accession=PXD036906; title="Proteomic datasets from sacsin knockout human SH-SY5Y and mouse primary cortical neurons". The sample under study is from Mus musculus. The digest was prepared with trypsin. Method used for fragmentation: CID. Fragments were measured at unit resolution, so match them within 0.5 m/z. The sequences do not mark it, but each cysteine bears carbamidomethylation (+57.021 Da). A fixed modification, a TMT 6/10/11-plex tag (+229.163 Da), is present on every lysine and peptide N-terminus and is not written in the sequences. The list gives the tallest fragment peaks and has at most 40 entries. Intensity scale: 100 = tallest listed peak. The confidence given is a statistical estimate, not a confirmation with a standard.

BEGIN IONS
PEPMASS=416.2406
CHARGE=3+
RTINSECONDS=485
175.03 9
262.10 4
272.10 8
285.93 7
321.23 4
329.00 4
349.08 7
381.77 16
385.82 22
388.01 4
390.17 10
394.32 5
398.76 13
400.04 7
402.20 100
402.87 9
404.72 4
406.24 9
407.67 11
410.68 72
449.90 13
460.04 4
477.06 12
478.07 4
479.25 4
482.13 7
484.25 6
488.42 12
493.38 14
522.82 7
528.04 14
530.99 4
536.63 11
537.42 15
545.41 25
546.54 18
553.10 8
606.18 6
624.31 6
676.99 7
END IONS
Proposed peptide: RIAAEQSSR
Confidence: confident, 99%
Error: +0.6 ppm | Matched intensity: 24% | Bonds covered: 6 of 8 | From protein: Dolichyl-diphosphooligosaccharide--protein glycosyltransferase subunit 2 (Rpn2, A2ACG7) | Residues: 596-604 | Stretches of unproven order: R1-A3
Annotated peaks: 175.03 (y(1) or y(3)++); 262.10 (y(2)); 321.23 (b(4)++); 349.08 (y(3)); 385.82 (b(5)++); 449.90 (b(6)++); 477.06 (y(4)); 478.07 (y(4) isotope); 482.13 (b(2)-NH3); 493.38 (b(7)++); 536.63 (b(8)++); 553.10 (b(3)-NH3); 606.18 (y(5)); 676.99 (y(6))